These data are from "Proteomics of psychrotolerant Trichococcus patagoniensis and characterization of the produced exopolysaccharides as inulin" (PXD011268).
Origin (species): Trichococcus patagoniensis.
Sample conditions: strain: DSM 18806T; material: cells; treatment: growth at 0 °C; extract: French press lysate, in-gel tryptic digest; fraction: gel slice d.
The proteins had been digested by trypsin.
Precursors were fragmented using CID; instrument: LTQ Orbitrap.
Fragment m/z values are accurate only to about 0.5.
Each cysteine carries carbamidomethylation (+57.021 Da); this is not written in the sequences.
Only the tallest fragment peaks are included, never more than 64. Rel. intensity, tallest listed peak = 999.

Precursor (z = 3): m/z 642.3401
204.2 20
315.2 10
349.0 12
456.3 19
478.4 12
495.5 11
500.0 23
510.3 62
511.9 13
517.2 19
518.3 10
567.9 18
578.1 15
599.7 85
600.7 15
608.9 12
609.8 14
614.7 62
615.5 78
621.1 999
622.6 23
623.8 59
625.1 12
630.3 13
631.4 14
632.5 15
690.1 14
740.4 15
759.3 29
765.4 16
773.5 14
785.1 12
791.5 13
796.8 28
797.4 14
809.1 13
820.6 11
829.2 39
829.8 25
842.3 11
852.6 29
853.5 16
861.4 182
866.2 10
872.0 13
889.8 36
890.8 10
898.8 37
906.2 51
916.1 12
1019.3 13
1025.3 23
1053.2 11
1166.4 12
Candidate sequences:
1. SRLVSM[Oxidation]TDM[Oxidation]LNKALEGK (very strong, 99%)
Modifications: oxidation on M6 and oxidation on M9 | Formula: C79H141N23O28S2 | Monoisotopic mass: 1923.9758 Da | Bonds covered: 5 of 16 | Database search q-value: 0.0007 | Protein match: Fructose-bisphosphate aldolase (C8U37_11733, A0A2T5IF45) | Species: Trichococcus patagoniensis | Order not shown by the fragments: S1-D8, M9-L10, N11-L14
Matched peaks:
  204.2 y2
  510.3 y9(2+)
  759.3 y7
  796.8 b14(2+)
  852.6 b15-H2O(2+)
  861.4 b15(2+)
  889.8 b16(2+)
  906.2 b8